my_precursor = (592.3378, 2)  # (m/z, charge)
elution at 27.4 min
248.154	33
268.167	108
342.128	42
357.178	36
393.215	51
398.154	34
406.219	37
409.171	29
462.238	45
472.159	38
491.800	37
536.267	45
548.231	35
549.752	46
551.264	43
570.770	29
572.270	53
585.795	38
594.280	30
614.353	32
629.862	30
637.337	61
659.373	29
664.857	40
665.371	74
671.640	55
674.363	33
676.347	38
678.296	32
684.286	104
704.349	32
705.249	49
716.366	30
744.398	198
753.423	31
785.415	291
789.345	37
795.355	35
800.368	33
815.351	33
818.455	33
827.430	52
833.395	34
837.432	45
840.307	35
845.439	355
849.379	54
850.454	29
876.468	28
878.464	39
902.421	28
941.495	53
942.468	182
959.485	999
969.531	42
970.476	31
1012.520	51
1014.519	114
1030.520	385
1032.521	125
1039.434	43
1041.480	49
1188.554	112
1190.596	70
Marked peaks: y7 (785.415); y7++ (393.215); y9 (969.531); b7 (753.423); b3-H2O (268.167)
First choice: ITAIPQEIGNK
Estimated probability: 0.90
Chemical formula: C52H90N14O17 | Calculated monoisotopic mass: 1182.6608 Da | Cleavages seen: 3 of 10 | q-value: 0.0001 | Residues whose order the peaks leave open: I1-T2, A3-I4, P5-E7, I8-K11

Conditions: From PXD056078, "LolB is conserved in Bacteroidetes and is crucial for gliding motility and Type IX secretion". Source species: Flavobacterium johnsoniae. Outer membrane fractions of Flavobacterium johnsoniae wild type and lolA1 or lolB1 deletion strains grown in rich CYE medium were compared by label-free proteomics. The aim was to see which outer membrane proteins and lipoproteins, especially gliding and Type IX secretion components, depend on LolA1 and LolB1. Proteins were subjected to digestion with trypsin. Note that the instrument was timsTOF Pro.